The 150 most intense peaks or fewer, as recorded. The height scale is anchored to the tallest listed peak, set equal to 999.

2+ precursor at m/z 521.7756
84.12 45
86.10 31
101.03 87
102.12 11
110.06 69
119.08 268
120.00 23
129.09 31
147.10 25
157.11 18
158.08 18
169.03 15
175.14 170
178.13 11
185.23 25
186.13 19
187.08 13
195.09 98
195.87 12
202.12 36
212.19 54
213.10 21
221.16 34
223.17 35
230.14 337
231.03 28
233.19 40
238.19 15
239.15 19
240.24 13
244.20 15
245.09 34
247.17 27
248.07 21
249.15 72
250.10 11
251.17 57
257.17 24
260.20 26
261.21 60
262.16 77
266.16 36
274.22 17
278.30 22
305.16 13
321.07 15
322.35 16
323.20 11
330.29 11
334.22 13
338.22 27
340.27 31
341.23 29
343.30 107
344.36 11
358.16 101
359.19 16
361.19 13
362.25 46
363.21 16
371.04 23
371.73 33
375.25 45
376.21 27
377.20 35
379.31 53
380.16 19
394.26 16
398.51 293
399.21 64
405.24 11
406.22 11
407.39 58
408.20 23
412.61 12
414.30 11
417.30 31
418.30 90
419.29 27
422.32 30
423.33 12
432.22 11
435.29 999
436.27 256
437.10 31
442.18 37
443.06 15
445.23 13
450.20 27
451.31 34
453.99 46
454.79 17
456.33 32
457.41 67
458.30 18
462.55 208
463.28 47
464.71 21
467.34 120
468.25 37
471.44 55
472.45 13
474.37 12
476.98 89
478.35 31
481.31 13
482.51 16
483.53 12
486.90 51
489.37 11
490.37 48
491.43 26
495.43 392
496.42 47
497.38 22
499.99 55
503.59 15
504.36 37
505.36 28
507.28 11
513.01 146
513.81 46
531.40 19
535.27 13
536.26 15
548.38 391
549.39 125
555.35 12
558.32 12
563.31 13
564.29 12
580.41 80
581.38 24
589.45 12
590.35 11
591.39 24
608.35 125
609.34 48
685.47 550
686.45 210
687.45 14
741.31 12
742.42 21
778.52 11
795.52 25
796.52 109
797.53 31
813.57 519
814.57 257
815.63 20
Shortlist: {"TQQHIPYR": 0.99}
Mods: none
Monoisotopic mass: 1041.5356 Da
Precursor error: +1.0 ppm
Matched intensity: 58%
Observed mass: 1041.537 Da
Peaks accounted for: 435.29 y3, 685.47 y5, 813.57 y6, 495.43 b4, 548.38 y4, 230.14 b2, 814.57 y6 13C, 436.27 y3 13C, 686.45 y5 13C, 175.14 y1, 513.01 precursor-H2O^2+, 608.35 b5, 549.39 y4 13C, 796.52 y6-NH3, 343.30 y5^2+, 358.16 b3, 418.30 y3-NH3, 580.41 a5, 110.06 immonium H, 212.19 b2-H2O, 609.34 b5 13C, 496.42 b4 13C, 202.12 a2, 797.53 y6-NH3 13C, 340.27 b3-H2O, 417.30 y3-H2O, 86.10 immonium L/I, 338.22 y2, 419.29 y3-NH3 13C, 591.39 b5-NH3, 359.19 b3 13C

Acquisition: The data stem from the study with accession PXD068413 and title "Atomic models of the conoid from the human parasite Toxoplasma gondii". The sample was taken from Toxoplasma gondii. Cleavage enzyme: trypsin. Instrument | Orbitrap Eclipse. Fragment masses are of low resolution, good to about 0.5 m/z.